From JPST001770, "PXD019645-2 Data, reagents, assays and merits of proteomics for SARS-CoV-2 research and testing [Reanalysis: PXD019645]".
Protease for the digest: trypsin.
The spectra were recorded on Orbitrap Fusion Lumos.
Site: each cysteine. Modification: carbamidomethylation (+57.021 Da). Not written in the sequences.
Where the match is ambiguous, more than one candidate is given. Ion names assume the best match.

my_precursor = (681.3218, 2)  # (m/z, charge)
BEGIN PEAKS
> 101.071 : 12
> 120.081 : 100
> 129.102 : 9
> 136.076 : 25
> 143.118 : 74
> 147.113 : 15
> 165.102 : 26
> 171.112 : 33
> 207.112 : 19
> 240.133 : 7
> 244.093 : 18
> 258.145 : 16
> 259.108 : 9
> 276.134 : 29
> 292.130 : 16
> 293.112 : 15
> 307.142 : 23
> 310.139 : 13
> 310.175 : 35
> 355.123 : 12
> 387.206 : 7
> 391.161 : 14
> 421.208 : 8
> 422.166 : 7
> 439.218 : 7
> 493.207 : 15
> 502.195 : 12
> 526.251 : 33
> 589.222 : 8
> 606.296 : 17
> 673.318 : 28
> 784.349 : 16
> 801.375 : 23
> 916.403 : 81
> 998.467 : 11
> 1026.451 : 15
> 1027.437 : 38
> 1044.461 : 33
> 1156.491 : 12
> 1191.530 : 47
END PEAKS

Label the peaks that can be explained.
120.081 is imm. F, 916.403 is y7, 143.118 is a2, 1191.530 is y9, 1027.437 is y8-NH3, 310.175 is y2, 171.112 is b2, 526.251 is y4, 1044.461 is y8, 276.134 is internal-FQ, 673.318 is y5, 136.076 is imm. Y, 801.375 is y6, 244.093 is internal-QD, 784.349 is y6-NH3, 147.113 is y1, 1026.451 is y8-H2O, 293.112 is internal-EY, 391.161 is internal-FQD, 101.071 is imm. Q, 129.102 is y1-H2O, 421.208 is y3-H2O, 439.218 is y3

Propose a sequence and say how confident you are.
AVFQDQFSEYK, 99%

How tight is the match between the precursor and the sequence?
Since the calculated m/z is 681.3222, the error works out to -0.6 ppm.

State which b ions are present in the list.
b2.